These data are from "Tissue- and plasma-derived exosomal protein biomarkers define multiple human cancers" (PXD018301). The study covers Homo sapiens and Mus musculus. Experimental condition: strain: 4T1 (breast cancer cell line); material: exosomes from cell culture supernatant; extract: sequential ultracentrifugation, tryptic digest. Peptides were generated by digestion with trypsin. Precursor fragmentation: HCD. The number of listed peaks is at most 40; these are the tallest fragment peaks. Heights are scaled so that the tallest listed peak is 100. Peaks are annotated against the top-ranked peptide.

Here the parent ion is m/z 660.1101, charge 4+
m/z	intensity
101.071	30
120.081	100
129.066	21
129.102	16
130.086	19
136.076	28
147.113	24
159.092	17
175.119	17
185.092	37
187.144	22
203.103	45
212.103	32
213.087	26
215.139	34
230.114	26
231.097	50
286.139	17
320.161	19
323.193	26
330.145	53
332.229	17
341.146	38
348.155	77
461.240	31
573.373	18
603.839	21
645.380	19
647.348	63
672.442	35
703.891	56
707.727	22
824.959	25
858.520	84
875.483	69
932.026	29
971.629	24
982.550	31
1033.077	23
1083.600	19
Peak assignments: 175.12 -> y_1 +R, 645.38 -> y_5, 323.19 -> y_5^2+, 603.84 -> y_10^2+, 647.35 -> y_11^2+ +S, 703.89 -> y_12^2+ +L, 824.96 -> y_13^2+ +K[Glutaryl], 875.48 -> y_14^2+ +T, 932.03 -> y_15^2+ +I, 982.55 -> y_16^2+ +T, 1033.08 -> y_17^2+ +T, 1083.60 -> y_18^2+ +T, 129.07 -> b_2 +GA, 230.11 -> b_3 +T, 212.10 -> b_3-18, 341.15 -> b_4-18, 101.07 -> a_2, 185.09 -> int(TT-18), 187.14 -> int(IT-28), 203.10 -> int(TT), 213.09 -> int(TE-18), 215.14 -> int(IT), 231.10 -> int(TE), 120.08 -> immonium F
ID: GATEITTTITK[Glutaryl]LSFVTVDSNLRR
ID confidence: 0.90
PTMs: glutarylation on K11
Molecular formula: C114H193N31O40
Matched intensity: 63%
Cleavages seen: 13 of 22
Precursor neutral mass: 2636.411 Da
Order not fixed by the main ion series: G1-A2, E4-I5, F14-D18, S19-R22